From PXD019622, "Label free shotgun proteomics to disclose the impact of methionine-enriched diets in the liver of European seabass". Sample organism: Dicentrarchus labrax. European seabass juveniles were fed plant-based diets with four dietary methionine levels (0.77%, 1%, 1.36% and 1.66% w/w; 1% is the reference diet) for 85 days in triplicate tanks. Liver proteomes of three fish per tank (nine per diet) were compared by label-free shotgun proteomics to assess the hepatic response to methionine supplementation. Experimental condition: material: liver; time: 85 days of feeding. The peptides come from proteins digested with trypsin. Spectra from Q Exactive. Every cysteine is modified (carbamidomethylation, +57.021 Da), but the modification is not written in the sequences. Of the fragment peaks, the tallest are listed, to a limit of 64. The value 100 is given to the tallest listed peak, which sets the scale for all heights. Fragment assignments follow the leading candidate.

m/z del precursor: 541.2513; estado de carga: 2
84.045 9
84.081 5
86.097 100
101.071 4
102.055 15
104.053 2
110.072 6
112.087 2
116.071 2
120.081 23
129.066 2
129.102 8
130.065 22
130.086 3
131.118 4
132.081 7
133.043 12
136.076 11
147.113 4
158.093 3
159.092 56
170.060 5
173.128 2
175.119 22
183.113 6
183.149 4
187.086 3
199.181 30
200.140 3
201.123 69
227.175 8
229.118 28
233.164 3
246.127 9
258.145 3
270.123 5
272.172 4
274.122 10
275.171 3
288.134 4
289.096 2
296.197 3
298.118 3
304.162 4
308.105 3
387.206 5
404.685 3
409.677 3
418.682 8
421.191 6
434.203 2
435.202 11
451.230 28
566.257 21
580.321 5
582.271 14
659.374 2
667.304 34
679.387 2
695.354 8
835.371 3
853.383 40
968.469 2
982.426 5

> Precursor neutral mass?
Multiplying (m/z − 1.00728) by 2 gives a neutral mass of 1080.488 Da.

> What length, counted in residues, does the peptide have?
Peptide length = 8 residues.

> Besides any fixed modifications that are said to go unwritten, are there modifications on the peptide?
None.

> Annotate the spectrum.
ion	m/z
y_1+	175.119
y_2+	304.162
y_3+	451.230
y_4+	566.257
y_5+	667.304
y_6+	853.383
y_7+	982.426
b_2+	229.118
y_1-NH3+	158.093
y_3-NH3+	434.203
y_6-H2O+	835.371
y_6-NH3++	418.682
a_2+	201.123
a_3+	387.206
internal WT-H2O	270.123
internal WT	288.134
imm(E-H2O)	84.045
imm(E)	102.055
imm(R-NH3)	112.087
imm(F)	120.081
imm(W)	159.092

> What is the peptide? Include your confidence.
VEWTDFER 99%

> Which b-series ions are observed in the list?
b2.

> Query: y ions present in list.
y1, y2, y3, y4, y5, y6 and y7.

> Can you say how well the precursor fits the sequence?
Error in ppm: +0.4 (calculated m/z 541.2511).

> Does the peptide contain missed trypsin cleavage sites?
None present.